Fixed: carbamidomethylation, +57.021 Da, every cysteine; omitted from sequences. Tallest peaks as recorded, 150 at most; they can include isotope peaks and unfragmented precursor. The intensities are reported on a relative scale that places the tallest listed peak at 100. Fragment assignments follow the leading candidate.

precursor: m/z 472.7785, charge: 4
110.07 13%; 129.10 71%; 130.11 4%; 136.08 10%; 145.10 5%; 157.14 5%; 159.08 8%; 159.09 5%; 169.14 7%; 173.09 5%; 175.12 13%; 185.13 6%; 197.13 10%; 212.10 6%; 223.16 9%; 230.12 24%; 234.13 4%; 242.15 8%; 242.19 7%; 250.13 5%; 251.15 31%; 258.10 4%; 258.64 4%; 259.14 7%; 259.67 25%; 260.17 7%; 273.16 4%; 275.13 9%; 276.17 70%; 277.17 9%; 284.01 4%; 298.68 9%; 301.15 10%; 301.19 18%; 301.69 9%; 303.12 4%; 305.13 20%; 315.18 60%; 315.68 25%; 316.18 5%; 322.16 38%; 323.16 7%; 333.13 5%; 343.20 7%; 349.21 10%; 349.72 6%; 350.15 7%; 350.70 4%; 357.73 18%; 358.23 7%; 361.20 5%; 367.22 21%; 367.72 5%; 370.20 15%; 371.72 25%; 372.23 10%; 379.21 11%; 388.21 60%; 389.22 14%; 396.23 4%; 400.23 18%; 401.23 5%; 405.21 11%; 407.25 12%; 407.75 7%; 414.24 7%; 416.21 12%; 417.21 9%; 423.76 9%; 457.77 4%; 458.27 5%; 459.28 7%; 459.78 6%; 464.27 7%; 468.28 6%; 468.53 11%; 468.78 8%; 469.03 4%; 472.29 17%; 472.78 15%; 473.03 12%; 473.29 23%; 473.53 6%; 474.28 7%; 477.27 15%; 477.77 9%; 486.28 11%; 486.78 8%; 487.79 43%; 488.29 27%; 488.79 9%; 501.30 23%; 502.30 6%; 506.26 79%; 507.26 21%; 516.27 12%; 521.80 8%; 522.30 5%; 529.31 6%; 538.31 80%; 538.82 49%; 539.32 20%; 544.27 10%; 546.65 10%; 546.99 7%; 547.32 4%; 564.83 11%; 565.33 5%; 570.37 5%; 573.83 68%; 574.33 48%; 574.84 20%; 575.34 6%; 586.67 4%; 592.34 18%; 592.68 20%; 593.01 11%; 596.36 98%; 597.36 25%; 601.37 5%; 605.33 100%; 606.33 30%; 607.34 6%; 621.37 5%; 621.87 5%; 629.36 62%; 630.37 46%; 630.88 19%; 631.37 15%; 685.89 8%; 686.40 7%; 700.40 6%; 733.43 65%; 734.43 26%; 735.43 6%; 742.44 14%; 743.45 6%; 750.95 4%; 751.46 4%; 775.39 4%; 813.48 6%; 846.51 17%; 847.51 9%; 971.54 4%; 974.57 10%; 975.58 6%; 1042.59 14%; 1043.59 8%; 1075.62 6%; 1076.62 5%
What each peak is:
* 175.12 = y1 +R
* 276.17 = y2 +T
* 405.21 = y3 +E
* 506.26 = y4 +T
* 605.33 = y5 +V
* 733.43 = y6 +K
* 367.22 = y6²⁺
* 846.51 = y7 +I
* 423.76 = y7²⁺
* 459.28 = y8²⁺ +A
* 974.57 = y9 +G
* 487.79 = y9²⁺
* 1075.62 = y10 +T
* 538.31 = y10²⁺
* 573.83 = y11²⁺ +A
* 750.95 = y14²⁺ +IQI
* 546.65 = y15³⁺ +H
* 592.34 = y16³⁺ +H
* 251.15 = b2 +LH
* 388.21 = b3 +H
* 501.30 = b4 +I
* 629.36 = b5 +Q
* 315.18 = b5²⁺
* 742.44 = b6 +I
* 371.72 = b6²⁺
* 813.48 = b7 +A
* 407.25 = b7²⁺
* 457.77 = b8²⁺ +T
* 971.54 = b9 +G
* 486.28 = b9²⁺
* 1042.59 = b10 +A
* 521.80 = b10²⁺
* 259.14 = y2-NH3
* 529.31 = y10-H2O²⁺
* 564.83 = y11-H2O²⁺
* 621.37 = y12-H2O²⁺
* 685.89 = y13-NH3²⁺
* 370.20 = b3-H2O
* 477.27 = b9-H2O²⁺
* 223.16 = a2
* 468.28 = parent-H2O⁴⁺
* 468.53 = parent-NH3⁴⁺
* 472.78 = parent⁴⁺
* 145.10 = internal AT-CO
* 157.14 = internal IA-CO
* 159.08 = internal TG
* 173.09 = internal AT
* 185.13 = internal IA
* 212.10 = internal ATG-H2O
* 230.12 = internal ATG
* 242.15 = internal IQ
* 242.19 = internal IK
* 275.13 = internal HH
* 301.15 = internal ATGA
* 343.20 = internal IATG
* 379.21 = internal HIQ
* 414.24 = internal QIAT
* 458.27 = internal KVTE
* 516.27 = internal HHIQ
* 110.07 = immonium H
* 277.17 = y2+i
* 315.68 = b5²⁺+i
* 316.18 = b5²⁺+2i
* 367.72 = y6²⁺+i
* 372.23 = b6²⁺+i
* 389.22 = b3+i
* 407.75 = b7²⁺+i
* 459.78 = y8²⁺+i
* 468.78 = parent-NH3⁴⁺+i
* 469.03 = parent-NH3⁴⁺+2i
* 473.03 = parent⁴⁺+i
* 477.77 = b9-H2O²⁺+i
* 486.78 = b9²⁺+i
* 488.29 = y9²⁺+i
* 488.79 = y9²⁺+2i
* 502.30 = b4+i
* 507.26 = y4+i
* 522.30 = b10²⁺+i
* 538.82 = y10²⁺+i
* 539.32 = y10²⁺+2i
* 546.99 = y15³⁺+i
* 547.32 = y15³⁺+2i
* 565.33 = y11-H2O²⁺+i
* 574.33 = y11²⁺+i
* 574.84 = y11²⁺+2i
* 575.34 = y11²⁺+3i
* 592.68 = y16³⁺+i
* 593.01 = y16³⁺+2i
* 606.33 = y5+i
* 607.34 = y5+2i
* 621.87 = y12-H2O²⁺+i
* 686.40 = y13-NH3²⁺+i
* 734.43 = y6+i
* 735.43 = y6+2i
* 743.45 = b6+i
* 751.46 = y14²⁺+i
* 847.51 = y7+i
* 975.58 = y9+i
* 1043.59 = b10+i
* 1076.62 = y10+i
Best candidate: LHHIQIATGAIKVTETR
Chance of being right: 0.99
Modifications: none; Elemental formula: C83H142N26O24; Calculated mass: 1887.0690 Da; Bond coverage: 16 of 16; Protein match: BMP/retinoic acid-inducible neural-specific protein 2 (BRINP2, Q9C0B6); Residues: 212-228; Organism: Homo sapiens; Order taken from the database: none

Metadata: Organism(s): Homo sapiens. Protease for the digest: trypsin. MS/MS fragmentation: HCD.